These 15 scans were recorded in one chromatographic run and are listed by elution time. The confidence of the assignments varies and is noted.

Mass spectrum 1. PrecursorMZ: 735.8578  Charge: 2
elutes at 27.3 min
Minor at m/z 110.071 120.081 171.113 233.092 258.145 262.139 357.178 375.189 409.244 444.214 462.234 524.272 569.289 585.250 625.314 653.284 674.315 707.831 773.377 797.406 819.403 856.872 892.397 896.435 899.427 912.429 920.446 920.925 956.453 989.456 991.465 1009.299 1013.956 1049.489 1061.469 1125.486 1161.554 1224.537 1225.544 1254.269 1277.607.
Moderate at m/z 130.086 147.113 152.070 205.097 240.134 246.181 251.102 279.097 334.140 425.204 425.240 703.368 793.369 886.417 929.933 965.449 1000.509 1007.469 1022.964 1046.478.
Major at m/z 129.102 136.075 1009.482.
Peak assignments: none
Proposed sequence: no peptide assigned

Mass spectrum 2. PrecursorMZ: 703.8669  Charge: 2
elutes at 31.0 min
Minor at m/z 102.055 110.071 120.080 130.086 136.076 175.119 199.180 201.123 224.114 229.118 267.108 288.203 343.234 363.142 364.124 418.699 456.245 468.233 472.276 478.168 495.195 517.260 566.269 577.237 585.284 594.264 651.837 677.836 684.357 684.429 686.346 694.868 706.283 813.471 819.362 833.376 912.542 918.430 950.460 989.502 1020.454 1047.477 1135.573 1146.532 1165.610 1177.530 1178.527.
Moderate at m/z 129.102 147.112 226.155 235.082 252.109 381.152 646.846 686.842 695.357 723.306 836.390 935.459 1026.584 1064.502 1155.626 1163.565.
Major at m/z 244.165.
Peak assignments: none
Proposed sequence: no reliable match

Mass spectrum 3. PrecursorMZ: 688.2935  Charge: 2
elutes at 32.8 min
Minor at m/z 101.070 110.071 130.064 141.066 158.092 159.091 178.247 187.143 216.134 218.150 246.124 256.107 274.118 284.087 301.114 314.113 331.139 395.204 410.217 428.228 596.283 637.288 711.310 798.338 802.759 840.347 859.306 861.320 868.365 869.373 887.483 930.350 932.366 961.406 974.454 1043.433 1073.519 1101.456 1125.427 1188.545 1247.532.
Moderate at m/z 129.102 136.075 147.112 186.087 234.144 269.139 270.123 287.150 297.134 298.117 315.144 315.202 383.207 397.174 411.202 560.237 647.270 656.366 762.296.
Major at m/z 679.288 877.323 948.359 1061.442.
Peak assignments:
147.112,y1 +K
234.144,y2 +S
397.174,y3 +M[Dioxidation]
560.237,y4 +Y
647.270,y5 +S
762.296,y6 +D
877.323,y7 +D
948.359,y8 +A
1061.442,y9 +I
1247.532,y10 +W
315.144,b2 +QW
428.228,b3 +I
129.102,y1-H2O
216.134,y2-H2O
859.306,y7-H2O
930.350,y8-H2O
1043.433,y9-H2O
297.134,b2-H2O
298.117,b2-NH3
410.217,b3-H2O
411.202,b3-NH3
596.283,b5-H2O
711.310,b6-H2O
798.338,b7-H2O
961.406,b8-H2O
1125.427,b9-NH3
101.070,a1
287.150,a2
679.288,p-H2O^2
136.075,imm Y
159.091,imm W
Proposed sequence: QWIADDSYM[Dioxidation]SK (prob. 0.90)
Modified residues: dioxidation on M9
Order taken from the database: none

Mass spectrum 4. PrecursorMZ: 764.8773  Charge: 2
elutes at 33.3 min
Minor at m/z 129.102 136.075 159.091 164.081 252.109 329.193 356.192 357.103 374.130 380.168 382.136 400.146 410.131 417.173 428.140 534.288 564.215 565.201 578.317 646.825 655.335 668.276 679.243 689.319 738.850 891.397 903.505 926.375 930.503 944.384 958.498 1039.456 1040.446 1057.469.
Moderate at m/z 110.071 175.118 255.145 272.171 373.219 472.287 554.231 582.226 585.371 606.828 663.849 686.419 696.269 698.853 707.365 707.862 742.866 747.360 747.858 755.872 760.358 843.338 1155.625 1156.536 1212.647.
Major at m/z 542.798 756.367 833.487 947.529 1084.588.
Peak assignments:
175.118,y1 +R
272.171,y2 +P
373.219,y3 +T
472.287,y4 +V
585.371,y5 +I
686.419,y6 +T
833.487,y7 +F
947.529,y8 +N
1084.588,y9 +H
542.798,y9^2
1155.625,y10 +A
578.317,y10^2
1212.647,y11 +G
606.828,y11^2
663.849,y12^2 +N
707.365,y13^2 +S
374.130,b4
582.226,b6 +AH
696.269,b7 +N
843.338,b8 +F
944.384,b9 +T
1057.469,b10 +I
1156.536,b11 +V
255.145,y2-NH3
356.192,y3-NH3
930.503,y8-NH3
534.288,y9-NH3^2
655.335,y12-NH3^2
698.853,y13-NH3^2
357.103,b4-NH3
428.140,b5-NH3
564.215,b6-H2O
565.201,b6-NH3
679.243,b7-NH3
926.375,b9-H2O
1039.456,b10-H2O
1040.446,b10-NH3
554.231,a6
668.276,a7
755.872,p-H2O^2
756.367,p-NH3^2
252.109,int(HN)
380.168,int(NGAH)
110.071,imm H
707.862,y13^2 iso1
Proposed sequence: N[Deamidated]SNGAHNFTIVTPR (prob. 0.95)
Modified residues: deamidation on N1
Order taken from the database: none

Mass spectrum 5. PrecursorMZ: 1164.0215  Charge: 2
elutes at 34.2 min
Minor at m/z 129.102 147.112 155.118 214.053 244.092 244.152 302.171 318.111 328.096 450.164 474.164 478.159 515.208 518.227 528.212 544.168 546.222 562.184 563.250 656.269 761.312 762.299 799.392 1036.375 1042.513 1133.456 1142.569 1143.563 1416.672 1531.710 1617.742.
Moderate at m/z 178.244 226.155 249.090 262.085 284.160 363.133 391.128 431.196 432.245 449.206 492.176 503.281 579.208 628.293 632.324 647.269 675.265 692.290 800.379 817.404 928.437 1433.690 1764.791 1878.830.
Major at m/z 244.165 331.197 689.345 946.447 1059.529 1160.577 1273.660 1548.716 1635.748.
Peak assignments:
147.112,y1 +K
244.165,y2 +P
331.197,y3 +S
432.245,y4 +T
503.281,y5 +A
632.324,y6 +E
689.345,y7 +G
817.404,y8 +Q
946.447,y9 +E
1059.529,y10 +L
1160.577,y11 +T
1273.660,y12 +I
1433.690,y13 +C[Carbamidomethyl]
1548.716,y14 +N[Deamidated]
1635.748,y15 +S
1764.791,y16 +E
1878.830,y17 +N
302.171,b3 +LST
449.206,b4 +M[Oxidation]
563.250,b5 +N
692.290,b6 +E
129.102,y1-H2O
226.155,y2-H2O
799.392,y8-H2O
800.379,y8-NH3
928.437,y9-H2O
1042.513,y10-NH3
1142.569,y11-H2O
1416.672,y13-NH3
1617.742,y15-H2O
284.160,b3-H2O
431.196,b4-H2O
546.222,b5-NH3
628.293,b6-CH4SO
675.265,b6-NH3
761.312,b7-H2O
762.299,b7-NH3
1036.375,b9-H2O
244.092,int(NE)
249.090,int(TM[Oxidation])
262.085,int(M[Oxidation]N)
363.133,int(TM[Oxidation]N)
391.128,int(M[Oxidation]NE)
450.164,int(STM[Oxidation]N)
478.159,int(M[Oxidation]NES)
492.176,int(TM[Oxidation]NE)
1143.563,y11-H2O iso1
Proposed sequence: LSTM[Oxidation]NESN[Deamidated]C[Carbamidomethyl]ITLEQGEATSPK (prob. 0.99)
Modified residues: oxidation on M4, deamidation on N8 and carbamidomethylation on C9
Order taken from the database: L1-T3

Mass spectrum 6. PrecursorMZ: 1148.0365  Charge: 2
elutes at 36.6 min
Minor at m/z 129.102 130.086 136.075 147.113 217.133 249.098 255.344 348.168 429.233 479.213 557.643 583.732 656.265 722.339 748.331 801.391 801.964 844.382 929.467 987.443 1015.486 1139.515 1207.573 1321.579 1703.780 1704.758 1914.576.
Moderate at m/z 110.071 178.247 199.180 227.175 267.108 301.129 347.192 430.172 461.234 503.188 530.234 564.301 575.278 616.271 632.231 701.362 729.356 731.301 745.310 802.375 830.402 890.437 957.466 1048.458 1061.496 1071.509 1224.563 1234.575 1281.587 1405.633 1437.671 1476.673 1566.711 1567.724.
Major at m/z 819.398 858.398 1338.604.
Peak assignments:
147.113,y1 +K
347.192,y3 +GE[Methyl]
461.234,y4 +N
575.278,y5 +N
722.339,y6 +F
819.398,y7 +P
890.437,y8 +A
1061.496,y10 +GN
1224.563,y11 +Y
1281.587,y12 +G
1338.604,y13 +G
1437.671,y14 +V
1566.711,y15 +E
1703.780,y16 +H
227.175,b2 +LI
429.233,b4 +SD
729.356,b6 +YH
858.398,b7 +E
957.466,b8 +V
1071.509,b10 +GG
1234.575,b11 +Y
1405.633,b13 +GN
1476.673,b14 +A
129.102,y1-H2O
130.086,y1-NH3
801.391,y7-H2O
802.375,y7-NH3
987.443,y9-NH3
1321.579,y13-NH3
199.180,a2
701.362,a6
830.402,a7
929.467,a8
1139.515,p-NH3^2
249.098,int(HE-H2O)
267.108,int(HE)
301.129,int(YH)
430.172,int(YHE)
479.213,int(ISDY)
503.188,int(SDYH)
530.234,int(PFNNG)
110.071,imm H
136.075,imm Y
Proposed sequence: LISDYHEVGGYGNAPFNNGE[Methyl]K (prob. 0.90)
Modified residues: methylation on E20
Order taken from the database: S3-D4, G12-N13, G19-E20

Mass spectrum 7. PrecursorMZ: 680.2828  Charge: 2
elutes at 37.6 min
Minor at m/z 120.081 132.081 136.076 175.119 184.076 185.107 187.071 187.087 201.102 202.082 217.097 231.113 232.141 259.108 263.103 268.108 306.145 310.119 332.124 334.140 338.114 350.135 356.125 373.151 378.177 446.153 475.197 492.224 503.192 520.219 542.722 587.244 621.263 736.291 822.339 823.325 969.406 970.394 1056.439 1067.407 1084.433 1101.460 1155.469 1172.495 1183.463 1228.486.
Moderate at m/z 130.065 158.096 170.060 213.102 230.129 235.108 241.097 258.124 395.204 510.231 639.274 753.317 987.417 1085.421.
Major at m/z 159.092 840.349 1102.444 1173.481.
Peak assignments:
175.119,y1 +R
232.141,y2 +G
395.204,y3 +Y
510.231,y4 +D
639.274,y5 +E
753.317,y6 +N
840.349,y7 +S
987.417,y8 +F
1102.444,y9 +N[Deamidated]
1173.481,y10 +A
587.244,y10^2
258.124,b2 +WA
373.151,b3 +N[Deamidated]
520.219,b4 +F
378.177,y3-NH3
492.224,y4-H2O
621.263,y5-H2O
736.291,y6-NH3
822.339,y7-H2O
823.325,y7-NH3
969.406,y8-H2O
970.394,y8-NH3
1084.433,y9-H2O
1085.421,y9-NH3
542.722,y9-H2O^2
1155.469,y10-H2O
356.125,b3-NH3
503.192,b4-NH3
230.129,a2
187.071,int(AN[Deamidated])
202.082,int(SN)
217.097,int(FS-H2O)
235.108,int(FS)
263.103,int(N[Deamidated]F)
332.124,int(N[Deamidated]FS-H2O)
334.140,int(AN[Deamidated]F)
350.135,int(N[Deamidated]FS)
446.153,int(SNED)
120.081,imm F
136.076,imm Y
159.092,imm W
Proposed sequence: WAN[Deamidated]FSNEDYGR (prob. 0.99)
Modified residues: deamidation on N3
Order taken from the database: none

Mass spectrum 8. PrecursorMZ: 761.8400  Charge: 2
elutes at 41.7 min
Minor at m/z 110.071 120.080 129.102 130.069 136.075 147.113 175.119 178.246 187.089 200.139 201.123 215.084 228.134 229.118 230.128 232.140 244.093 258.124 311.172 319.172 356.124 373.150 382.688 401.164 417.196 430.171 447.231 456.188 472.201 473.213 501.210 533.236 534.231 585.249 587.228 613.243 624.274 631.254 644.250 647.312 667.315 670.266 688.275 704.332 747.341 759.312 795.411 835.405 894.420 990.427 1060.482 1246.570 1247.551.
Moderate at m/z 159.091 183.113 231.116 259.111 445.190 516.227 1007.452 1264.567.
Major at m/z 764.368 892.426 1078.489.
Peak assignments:
175.119,y1 +R
232.140,y2 +G
319.172,y3 +S
447.231,y4 +Q
667.315,y6 +GY
764.368,y7 +P
382.688,y7^2
835.405,y8 +A
892.426,y9 +G
1007.452,y10 +D
1078.489,y11 +A
1264.567,y12 +W
259.111,b2 +[Delta:H(2)C(2)]-TM
445.190,b3 +W
516.227,b4 +A
631.254,b5 +D
688.275,b6 +G
759.312,b7 +A
747.341,y7-NH3
990.427,y10-NH3
1060.482,y11-H2O
1247.551,y12-NH3
624.274,y12-NH3^2
613.243,b5-H2O
670.266,b6-H2O
231.116,a2
417.196,a3
230.128,int(WA-CO)
244.093,int(ADG)
258.124,int(WA)
373.150,int(WAD)
430.171,int(WADG)
533.236,int(PGYQS)
136.075,imm Y
159.091,imm W
Proposed sequence: [Delta:H(2)C(2)]-TMWADGAPGYQSGR (prob. 0.75)

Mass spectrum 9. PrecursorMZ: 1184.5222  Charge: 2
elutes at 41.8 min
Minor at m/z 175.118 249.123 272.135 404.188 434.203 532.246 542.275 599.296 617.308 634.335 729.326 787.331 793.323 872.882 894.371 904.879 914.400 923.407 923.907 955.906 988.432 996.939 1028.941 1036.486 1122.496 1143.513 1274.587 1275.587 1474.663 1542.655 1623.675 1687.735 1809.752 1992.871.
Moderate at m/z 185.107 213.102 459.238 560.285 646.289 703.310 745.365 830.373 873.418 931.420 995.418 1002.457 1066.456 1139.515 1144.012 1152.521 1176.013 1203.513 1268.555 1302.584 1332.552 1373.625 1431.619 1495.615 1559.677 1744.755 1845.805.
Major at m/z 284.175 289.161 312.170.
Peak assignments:
175.118,y1 +R
289.161,y2 +N
404.188,y3 +D
532.246,y4 +Q
646.289,y5 +N
793.323,y6 +M[Oxidation]
894.371,y7 +T
995.418,y8 +T
1066.456,y9 +A
1203.513,y10 +H
1332.552,y11 +E
1495.615,y12 +Y
1623.675,y13 +Q
904.879,y15^2 +GQ
1028.941,y17^2 +FT
312.170,b2 +[Delta:H(2)C(2)]-VW
459.238,b3 +F
560.285,b4 +T
617.308,b5 +G
745.365,b6 +Q
873.418,b7 +Q
1036.486,b8 +Y
1302.584,b10 +EH
1373.625,b11 +A
1474.663,b12 +T
272.135,y2-NH3
830.373,y7-CH4SO
931.420,y8-CH4SO
1002.457,y9-CH4SO
1139.515,y10-CH4SO
1268.555,y11-CH4SO
1431.619,y12-CH4SO
1559.677,y13-CH4SO
1687.735,y14-CH4SO
1744.755,y15-CH4SO
872.882,y15-CH4SO^2
1845.805,y16-CH4SO
1992.871,y17-CH4SO
996.939,y17-CH4SO^2
542.275,b4-H2O
599.296,b5-H2O
729.326,b12-NH3^2
284.175,a2
1274.587,a10
1152.521,p-CH4SO^2
1176.013,p-NH3^2
249.123,int(FT)
434.203,int(FTGQ)
1275.587,a10 iso1
Proposed sequence: [Delta:H(2)C(2)]-VWFTGQQYEHATTM[Oxidation]NQDNR (prob. 0.85)
Modified residues: an acetaldehyde adduct on the N-terminus and oxidation on M14
Order taken from the database: V1-W2

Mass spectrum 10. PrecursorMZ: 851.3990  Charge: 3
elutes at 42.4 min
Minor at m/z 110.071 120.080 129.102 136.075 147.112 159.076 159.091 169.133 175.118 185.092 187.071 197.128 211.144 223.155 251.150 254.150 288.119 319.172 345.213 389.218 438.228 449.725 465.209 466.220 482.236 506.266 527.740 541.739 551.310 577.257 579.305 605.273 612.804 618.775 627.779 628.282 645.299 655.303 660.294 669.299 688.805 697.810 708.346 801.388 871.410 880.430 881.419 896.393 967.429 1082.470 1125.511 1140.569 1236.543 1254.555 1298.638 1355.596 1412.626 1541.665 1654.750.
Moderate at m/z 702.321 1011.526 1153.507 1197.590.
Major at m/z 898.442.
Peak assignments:
175.118,y1 +R
319.172,y3 +GS
482.236,y4 +Y
645.299,y5 +Y
702.321,y6 +G
801.388,y7 +V
898.442,y8 +P
449.725,y8^2
1011.526,y9 +L
506.266,y9^2
1140.569,y10 +E
1197.590,y11 +G
1298.638,y12 +T
466.220,b4
579.305,b5 +I
708.346,b6 +E
871.410,b7 +Y
1082.470,b10 +N[Ammonia-loss]GG
541.739,b10^2
1153.507,b11 +A
577.257,b11^2
1254.555,b12 +T
627.779,b12^2
1355.596,b13 +T
1412.626,b14 +G
1541.665,b15 +E
1654.750,b16 +L
465.209,y4-NH3
880.430,y8-H2O
881.419,y8-NH3
1236.543,b12-H2O
618.775,b12-H2O^2
669.299,b13-H2O^2
697.810,b14-H2O^2
438.228,a4
551.310,a5
1125.511,a11
159.076,int(TG)
169.133,int(PV-CO)
187.071,int(GE)
197.128,int(PV)
211.144,int(LP)
223.155,int(HI-CO)
251.150,int(HI)
254.150,int(PVG)
288.119,int(TGE)
110.071,imm H
136.075,imm Y
159.091,imm W
628.282,b12^2 iso1
Proposed sequence: WAAHIEYN[Ammonia-loss]GGATTGELPVGYYGSR (prob. 0.70)

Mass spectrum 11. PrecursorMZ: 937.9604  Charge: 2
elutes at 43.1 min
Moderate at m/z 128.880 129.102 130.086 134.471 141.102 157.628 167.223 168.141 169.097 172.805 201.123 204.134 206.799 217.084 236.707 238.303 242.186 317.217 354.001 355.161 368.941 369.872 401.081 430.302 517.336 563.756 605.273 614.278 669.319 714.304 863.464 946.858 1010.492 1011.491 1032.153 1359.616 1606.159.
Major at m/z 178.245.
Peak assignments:
204.134,y2 +GK
317.217,y3 +L
430.302,y4 +L
517.336,y5 +S
863.464,y8 +NTM
169.097,b2 +[Delta:H(2)C(2)]-AA
355.161,b4 +EG
669.319,b7 +AKD
563.756,b11^2
614.278,b12^2 +T
129.102,y1-H2O
130.086,y1-NH3
605.273,b12-H2O^2
714.304,b14-H2O^2
141.102,a2
201.123,int(SL)
Proposed sequence: [Delta:H(2)C(2)]-AAEGAKDDLDNTMSLLGK (prob. 0.85)
Modified residues: an acetaldehyde adduct on the N-terminus
Order taken from the database: A1-A2, E3-G4, A5-D7, D8-D10, G17-K18

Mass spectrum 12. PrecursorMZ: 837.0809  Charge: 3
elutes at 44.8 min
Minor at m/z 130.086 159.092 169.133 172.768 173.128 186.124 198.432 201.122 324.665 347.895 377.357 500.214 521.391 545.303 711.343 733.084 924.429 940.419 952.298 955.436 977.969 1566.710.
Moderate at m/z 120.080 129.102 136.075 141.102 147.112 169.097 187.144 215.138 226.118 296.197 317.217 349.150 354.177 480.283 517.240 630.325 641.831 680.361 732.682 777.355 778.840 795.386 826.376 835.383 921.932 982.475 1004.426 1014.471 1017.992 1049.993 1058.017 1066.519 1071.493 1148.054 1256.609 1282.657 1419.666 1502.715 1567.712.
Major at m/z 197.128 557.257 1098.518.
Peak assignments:
147.112,y1 +K
317.217,y3 +GI
480.283,y4 +Y
680.361,y6 +GE[Methyl]
795.386,y7 +D
924.429,y8 +E
1071.493,y9 +F
1256.609,y11 +GK
1419.666,y12 +Y
1566.710,y13 +M[Oxidation]
921.932,y15^2 +YI
1014.471,y17^2 +GQ
1049.993,y18^2 +A
1098.518,y19^2 +P
732.682,y19^3
1148.054,y20^2 +V
215.138,b2 +IT
129.102,y1-H2O
130.086,y1-NH3
1502.715,y13-CH4SO
982.475,y17-CH4SO^2
1017.992,y18-CH4SO^2
1066.519,y19-CH4SO^2
197.128,b2-H2O
296.197,b3-H2O
187.144,a2
141.102,int(PA-CO)
169.097,int(PA)
173.128,int(TV-CO)
186.124,int(GK)
201.122,int(TV)
226.118,int(PAG)
349.150,int(GQY)
354.177,int(PAGQ)
517.240,int(PAGQY)
630.325,int(PAGQYI)
120.080,imm F
136.075,imm Y
1567.712,y13 iso1
Proposed sequence: ITVPAGQYIM[Oxidation]YGKFEDGE[Methyl]YGIK (prob. 0.85)
Modified residues: oxidation on M10 and methylation on E18
Order taken from the database: I1-T2, G6-Q7, Y8-I9, G12-K13, G17-E18, G20-I21

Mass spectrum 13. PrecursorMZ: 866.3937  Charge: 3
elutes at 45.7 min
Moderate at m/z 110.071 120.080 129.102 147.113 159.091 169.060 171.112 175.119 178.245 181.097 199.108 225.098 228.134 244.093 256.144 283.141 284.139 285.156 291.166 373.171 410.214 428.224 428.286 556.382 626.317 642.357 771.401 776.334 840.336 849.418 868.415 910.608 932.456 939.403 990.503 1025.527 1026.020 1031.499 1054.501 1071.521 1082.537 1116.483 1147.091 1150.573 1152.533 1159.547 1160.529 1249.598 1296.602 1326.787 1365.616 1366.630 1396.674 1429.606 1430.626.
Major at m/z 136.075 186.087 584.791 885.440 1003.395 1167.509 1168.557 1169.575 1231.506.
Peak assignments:
147.113,y1 +K
291.166,y3 +SG
428.224,y4 +H
642.357,y6 +TI
771.401,y7 +E
885.440,y8 +N
1071.521,y9 +W
584.791,y10^2 +P
840.336,b6
1003.395,b7 +Y
1116.483,b8 +I
1231.506,b9 +D
1429.606,b11 +PT
129.102,y1-H2O
410.214,y4-H2O
868.415,y8-NH3
1054.501,y9-NH3
776.334,b6-CH4SO
939.403,b7-CH4SO
1167.509,b9-CH4SO
1365.616,b11-CH4SO
171.112,int(PT-CO)
181.097,int(PT-H2O)
199.108,int(PT)
225.098,int(HS)
244.093,int(NE)
256.144,int(PW-CO)
284.139,int(PW)
110.071,imm H
120.080,imm F
136.075,imm Y
159.091,imm W
1366.630,b11-CH4SO iso1
Proposed sequence: [Glu->pyro-Glu]-EFM[Oxidation]RYDYIDPTPWNETIHSGK (prob. 0.45)

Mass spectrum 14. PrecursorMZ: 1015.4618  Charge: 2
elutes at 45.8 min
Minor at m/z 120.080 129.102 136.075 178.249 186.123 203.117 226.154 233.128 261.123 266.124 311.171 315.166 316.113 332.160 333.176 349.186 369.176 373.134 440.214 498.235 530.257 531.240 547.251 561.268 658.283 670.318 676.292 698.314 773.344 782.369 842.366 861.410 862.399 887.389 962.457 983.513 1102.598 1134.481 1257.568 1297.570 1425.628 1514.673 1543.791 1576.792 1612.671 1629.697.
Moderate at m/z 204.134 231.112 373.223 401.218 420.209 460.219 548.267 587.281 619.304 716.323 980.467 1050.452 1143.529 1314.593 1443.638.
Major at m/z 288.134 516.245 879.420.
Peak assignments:
204.134,y2 +GK
333.176,y3 +E
420.209,y4 +S
548.267,y5 +Q
619.304,y6 +A
782.369,y7 +Y
879.420,y8 +P
980.467,y9 +T
1143.529,y10 +Y
1257.568,y11 +N
1314.593,y12 +G
1443.638,y13 +E
1514.673,y14 +A
1629.697,y15 +D
231.112,b2 +[Delta:H(2)C(2)]-FG
288.134,b3 +G
401.218,b4 +I
516.245,b5 +D
587.281,b6 +A
716.323,b7 +E
773.344,b8 +G
887.389,b9 +N
1050.452,b10 +Y
129.102,y1-H2O
186.123,y2-H2O
315.166,y3-H2O
530.257,y5-H2O
531.240,y5-NH3
861.410,y8-H2O
862.399,y8-NH3
962.457,y9-H2O
1297.570,y12-NH3
1425.628,y13-H2O
1612.671,y15-NH3
498.235,b5-H2O
698.314,b7-H2O
1134.481,b11-NH3
203.117,a2
373.223,a4
233.128,int(PY-CO)
261.123,int(PY)
316.113,int(DAE)
332.160,int(PYA)
373.134,int(DAEG)
460.219,int(PYAQ)
547.251,int(PYAQS)
676.292,int(PYAQSE)
120.080,imm F
136.075,imm Y
Proposed sequence: [Delta:H(2)C(2)]-FGGIDAEGNYTPYAQSEGK (prob. 0.90)
Modified residues: an acetaldehyde adduct on the N-terminus
Order taken from the database: F1-G2, G18-K19

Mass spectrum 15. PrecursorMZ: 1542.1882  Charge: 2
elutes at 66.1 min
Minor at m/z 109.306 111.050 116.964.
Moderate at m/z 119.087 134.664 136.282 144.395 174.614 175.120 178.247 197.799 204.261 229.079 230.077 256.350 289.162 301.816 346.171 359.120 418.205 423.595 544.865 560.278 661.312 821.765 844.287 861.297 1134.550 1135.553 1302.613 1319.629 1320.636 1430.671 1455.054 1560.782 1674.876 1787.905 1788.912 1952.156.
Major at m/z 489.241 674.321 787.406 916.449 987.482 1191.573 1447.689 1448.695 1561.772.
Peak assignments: none
Proposed sequence: unknown

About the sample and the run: Sample from Prevotella intermedia ATCC 25611 = DSM 20706. The sample: strain: ATCC 25611. The proteins were cleaved with trypsin. The mass spectrometer used for acquisition was Orbitrap Fusion Lumos.